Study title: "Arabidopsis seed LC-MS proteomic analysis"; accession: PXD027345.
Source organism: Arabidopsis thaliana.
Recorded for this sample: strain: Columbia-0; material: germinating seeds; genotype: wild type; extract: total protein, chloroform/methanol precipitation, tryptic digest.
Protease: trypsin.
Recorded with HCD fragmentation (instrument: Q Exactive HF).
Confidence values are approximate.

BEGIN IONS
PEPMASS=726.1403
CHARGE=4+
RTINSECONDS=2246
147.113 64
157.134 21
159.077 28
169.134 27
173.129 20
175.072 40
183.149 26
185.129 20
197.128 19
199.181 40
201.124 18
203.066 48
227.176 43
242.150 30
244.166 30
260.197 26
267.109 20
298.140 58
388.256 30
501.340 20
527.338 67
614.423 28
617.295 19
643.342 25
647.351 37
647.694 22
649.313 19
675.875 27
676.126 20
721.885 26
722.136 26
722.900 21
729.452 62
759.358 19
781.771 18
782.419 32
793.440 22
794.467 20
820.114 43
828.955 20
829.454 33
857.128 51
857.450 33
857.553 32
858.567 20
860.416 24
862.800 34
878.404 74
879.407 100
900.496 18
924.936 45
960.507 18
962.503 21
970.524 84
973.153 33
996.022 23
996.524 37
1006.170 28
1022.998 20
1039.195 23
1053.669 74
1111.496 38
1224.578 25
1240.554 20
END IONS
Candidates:
1) DSLQDFKKPWAHEHEPVKDLLGAIK [99%]
Molecular formula: C133H205N35O38 | Monoisotopic mass: 2900.5185 Da | Precursor error: +4.7 ppm | Explained intensity: 61% | Cleavages seen: 17 of 24 | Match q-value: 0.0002 | Neutral mass: 2900.532 Da | Residues the ladder does not order: D1-S2, F6-K8, P9-W10, H12-H14, G22-A23
Peaks accounted for: y1 147.11; y2 260.20; y4 388.26; y5 501.34; y6 614.42; y7 729.45; y8 857.55; y10 1053.67; y10 2+ 527.34; y14 2+ 793.44; y15 2+ 828.96; y17 2+ 970.52; y17 3+ 647.35; y20 3+ 781.77; y21 3+ 820.11; y22 3+ 862.80; y23 3+ 900.50; b2 203.07; b8 962.50; b14 2+ 860.42; b15 2+ 924.94; b16 3+ 649.31; b17 2+ 1023.00; b3-H2O 298.14; a2 175.07; precursor-NH3 4+ 721.89; internal AI-CO 157.13; internal PV-CO 169.13; internal SL-CO 173.13; internal AI 185.13; internal PV 197.13; internal LL-CO 199.18; internal SL 201.12; internal LL 227.18; internal LQ 242.15; internal HE 267.11; precursor-NH3 4+ 13C 722.14; y15 2+ 13C 829.45